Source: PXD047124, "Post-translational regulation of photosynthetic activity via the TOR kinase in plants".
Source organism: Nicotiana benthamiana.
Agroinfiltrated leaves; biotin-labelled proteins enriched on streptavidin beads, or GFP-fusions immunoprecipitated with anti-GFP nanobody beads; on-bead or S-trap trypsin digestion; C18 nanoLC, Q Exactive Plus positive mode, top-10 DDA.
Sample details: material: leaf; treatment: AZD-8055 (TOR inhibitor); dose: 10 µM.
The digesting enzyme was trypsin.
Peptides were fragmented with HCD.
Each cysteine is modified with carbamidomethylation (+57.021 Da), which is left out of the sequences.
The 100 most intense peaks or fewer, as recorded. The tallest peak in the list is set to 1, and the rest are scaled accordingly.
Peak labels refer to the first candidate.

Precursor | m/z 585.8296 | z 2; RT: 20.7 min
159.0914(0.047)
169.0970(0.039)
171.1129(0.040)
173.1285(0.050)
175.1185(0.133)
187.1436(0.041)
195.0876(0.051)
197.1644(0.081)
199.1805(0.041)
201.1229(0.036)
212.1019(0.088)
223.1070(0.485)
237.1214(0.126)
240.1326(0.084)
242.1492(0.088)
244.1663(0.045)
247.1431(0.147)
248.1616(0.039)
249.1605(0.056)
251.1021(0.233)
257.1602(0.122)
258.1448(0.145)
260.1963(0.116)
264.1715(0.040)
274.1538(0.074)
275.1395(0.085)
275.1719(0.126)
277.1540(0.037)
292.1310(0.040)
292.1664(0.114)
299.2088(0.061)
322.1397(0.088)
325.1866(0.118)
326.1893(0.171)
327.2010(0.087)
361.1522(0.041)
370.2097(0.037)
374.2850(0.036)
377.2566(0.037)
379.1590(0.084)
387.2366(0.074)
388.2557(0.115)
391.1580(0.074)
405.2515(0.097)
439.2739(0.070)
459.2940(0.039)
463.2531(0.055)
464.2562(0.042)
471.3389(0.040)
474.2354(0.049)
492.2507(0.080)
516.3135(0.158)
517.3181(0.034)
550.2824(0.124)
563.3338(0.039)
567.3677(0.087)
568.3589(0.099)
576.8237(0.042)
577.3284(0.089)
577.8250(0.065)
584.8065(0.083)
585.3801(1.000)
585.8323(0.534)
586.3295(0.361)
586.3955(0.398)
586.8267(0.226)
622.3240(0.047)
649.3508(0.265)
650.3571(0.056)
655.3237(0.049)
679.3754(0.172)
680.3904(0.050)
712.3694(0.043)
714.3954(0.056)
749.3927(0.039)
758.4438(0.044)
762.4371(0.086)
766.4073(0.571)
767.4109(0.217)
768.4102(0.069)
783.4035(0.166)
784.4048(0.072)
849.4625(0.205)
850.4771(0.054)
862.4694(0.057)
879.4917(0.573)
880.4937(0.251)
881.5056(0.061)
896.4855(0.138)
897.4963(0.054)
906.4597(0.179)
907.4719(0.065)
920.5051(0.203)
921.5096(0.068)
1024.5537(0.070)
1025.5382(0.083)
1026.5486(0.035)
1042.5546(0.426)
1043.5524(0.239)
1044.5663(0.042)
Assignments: 242.1492 GAL internal; 257.1602 y2-H2O; 258.1448 y2-NH3; 264.1715 a2; 274.1538 b2-H2O; 275.1395 b2-NH3; 275.1719 y2; 292.1310 YGA internal; 292.1664 b2; 370.2097 GALQ internal; 377.2566 a3; 379.1590 SYGA internal; 387.2366 b3-H2O; 388.2557 y3; 405.2515 b3; 459.2940 y4; 516.3135 y5; 517.3181 y5 iso1; 576.8237 precursor-H2O^2+; 585.8323 precursor^2+; 586.3295 precursor^2+ iso1; 586.8267 precursor^2+ iso2; 679.3754 y6; 712.3694 b6; 749.3927 y7-NH3; 766.4073 y7; 767.4109 y7 iso1; 768.4102 y7 iso2; 783.4035 b7; 784.4048 b7 iso1; 862.4694 y8-NH3; 879.4917 y8; 880.4937 y8 iso1; 896.4855 b8; 897.4963 b8 iso1; 1024.5537 b9; 1025.5382 y9-NH3; 1026.5486 y9-NH3 iso1; 1042.5546 y9; 1043.5524 y9 iso1
Plausible peptides:
  KYISYGALQK, almost certain, 99%
PTMs: none
Theoretical neutral mass: 1169.6445 Da
Matched intensity: 48%
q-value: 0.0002
Observed mass: 1169.645 Da
Order not fixed by the main ion series: none
Further peaks fit a co-eluting peptide: SYASIVSSQTK, charge 2, m/z 585.80; its peaks: 248.1616 y2; 251.1021 b2; 322.1397 b3; 463.2531 y4; 550.2824 y5; 649.3508 y6; 762.4371 y7; 849.4625 y8; 920.5051 y9